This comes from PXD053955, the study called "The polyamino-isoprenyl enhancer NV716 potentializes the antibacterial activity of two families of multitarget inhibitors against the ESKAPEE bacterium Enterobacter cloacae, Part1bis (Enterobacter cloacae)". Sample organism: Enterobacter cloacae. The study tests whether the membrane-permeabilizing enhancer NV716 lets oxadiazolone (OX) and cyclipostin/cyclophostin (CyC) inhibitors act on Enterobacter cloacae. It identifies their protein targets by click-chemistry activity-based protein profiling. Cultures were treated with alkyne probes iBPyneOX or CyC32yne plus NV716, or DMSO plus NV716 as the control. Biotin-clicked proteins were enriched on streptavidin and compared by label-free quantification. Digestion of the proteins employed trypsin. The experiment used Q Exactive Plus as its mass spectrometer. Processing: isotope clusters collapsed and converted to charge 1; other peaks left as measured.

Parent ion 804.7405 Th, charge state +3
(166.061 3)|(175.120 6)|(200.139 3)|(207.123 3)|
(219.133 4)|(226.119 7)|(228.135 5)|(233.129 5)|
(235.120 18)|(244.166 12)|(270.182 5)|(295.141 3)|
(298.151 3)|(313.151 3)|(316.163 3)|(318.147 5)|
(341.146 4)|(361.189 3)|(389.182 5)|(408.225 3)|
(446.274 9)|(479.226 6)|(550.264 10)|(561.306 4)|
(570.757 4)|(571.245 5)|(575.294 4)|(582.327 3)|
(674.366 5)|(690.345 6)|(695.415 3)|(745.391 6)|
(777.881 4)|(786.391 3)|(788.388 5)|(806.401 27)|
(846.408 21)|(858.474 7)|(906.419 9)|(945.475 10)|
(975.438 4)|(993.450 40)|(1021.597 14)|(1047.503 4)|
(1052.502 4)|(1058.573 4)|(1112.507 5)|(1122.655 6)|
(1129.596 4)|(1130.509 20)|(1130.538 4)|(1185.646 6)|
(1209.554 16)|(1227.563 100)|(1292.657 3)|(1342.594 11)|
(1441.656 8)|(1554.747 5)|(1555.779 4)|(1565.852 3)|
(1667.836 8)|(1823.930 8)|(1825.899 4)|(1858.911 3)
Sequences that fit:
#1 YPGASIGVIIVDPHSTDEDSALR, 99%
PTMs: none; Monoisotopic mass: 2411.1969 Da; Error: +1.2 ppm; Share of listed intensity explained: 62%; Cleavages seen: 15 of 22; Taxon: Enterobacter cloacae; Precursor neutral mass: 2411.200 Da
Interpreted peaks:
(166.061 3) unknown|(175.120 6) y1|(200.139 3) unknown|(207.123 3) internal-PH-CO|
(219.133 4) unknown|(226.119 7) internal-PGA|(228.135 5) unknown|(233.129 5) a2|
(235.120 18) internal-PH|(244.166 12) unknown|(270.182 5) internal-IGV|(295.141 3) unknown|
(298.151 3) unknown|(313.151 3) internal-PGAS|(316.163 3) unknown|(318.147 5) b3|
(341.146 4) unknown|(361.189 3) a4|(389.182 5) b4|(408.225 3) unknown|
(446.274 9) y4|(479.226 6) unknown|(550.264 10) unknown|(561.306 4) y5|
(570.757 4) unknown|(571.245 5) unknown|(575.294 4) unknown|(582.327 3) unknown|
(674.366 5) unknown|(690.345 6) y6|(695.415 3) unknown|(745.391 6) b8|
(777.881 4) y14^2+|(786.391 3) unknown|(788.388 5) unknown|(806.401 27) unknown|
(846.408 21) unknown|(858.474 7) b9|(906.419 9) y8|(945.475 10) unknown|
(975.438 4) y9-H2O|(993.450 40) y9|(1021.597 14) unknown|(1047.503 4) unknown|
(1052.502 4) unknown|(1058.573 4) unknown|(1112.507 5) y10-H2O|(1122.655 6) unknown|
(1129.596 4) unknown|(1130.509 20) y10|(1130.538 4) unknown|(1185.646 6) b12|
(1209.554 16) y11-H2O|(1227.563 100) y11|(1292.657 3) unknown|(1342.594 11) y12|
(1441.656 8) y13|(1554.747 5) y14|(1555.779 4) unknown|(1565.852 3) unknown|
(1667.836 8) y15|(1823.930 8) y17|(1825.899 4) unknown|(1858.911 3) unknown